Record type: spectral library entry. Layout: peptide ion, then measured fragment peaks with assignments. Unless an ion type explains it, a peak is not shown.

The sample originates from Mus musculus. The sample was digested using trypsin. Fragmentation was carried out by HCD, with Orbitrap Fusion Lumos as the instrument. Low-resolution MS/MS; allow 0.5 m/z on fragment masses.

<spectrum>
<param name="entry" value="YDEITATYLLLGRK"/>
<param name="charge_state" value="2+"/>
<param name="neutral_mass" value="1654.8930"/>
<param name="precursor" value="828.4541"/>
<mz>1136.86 1135.79 1034.66 964.73 963.65 819.73 746.99 699.46 689.49 625.35 586.49 568.48 408.14 360.27 279.05 129.06</mz>
<intensity>6252 10000 5253 4927 9410 5881 3985 3046 7508 3580 4261 5130 9686 5532 5425 4740</intensity>
<ann>"y10+ 13C" "y10+" "y9+" "y8+ 13C" "y8+" "p-H2O++" "y13++" "y6+" "y12++" "y11++" "y5+" "y10++ or y5-H2O+" "b3+" "y3+" "b2+" "y1-H2O+"</ann>
</spectrum>
Confidence: very strong

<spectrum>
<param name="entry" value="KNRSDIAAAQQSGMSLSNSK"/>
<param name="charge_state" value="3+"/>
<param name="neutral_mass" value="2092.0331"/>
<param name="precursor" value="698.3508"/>
<mz>1038.53 911.45 910.38 856.55 823.48 766.38 692.59 635.56 592.40 583.52 528.10 464.42 435.21 428.77 393.33 243.08 234.05 215.06 147.13 129.12</mz>
<intensity>2554 2964 6599 1945 3616 1974 10000 4456 5248 5143 4785 2795 1676 3710 2086 5948 2005 5173 2023 1718</intensity>
<ann>"y10+" "y9+ 13C" "y9+" "b8+" "y8+" "y7+" "p-H2O+++" "y6+ or b12++" "b11++" "b11-H2O++ or y11++" "b10++" "b9++" "y4+" "b8++" "b7++" "b2+" "y2+" "a2+" "y1+" "y1-H2O+"</ann>
</spectrum>
Confidence: very strong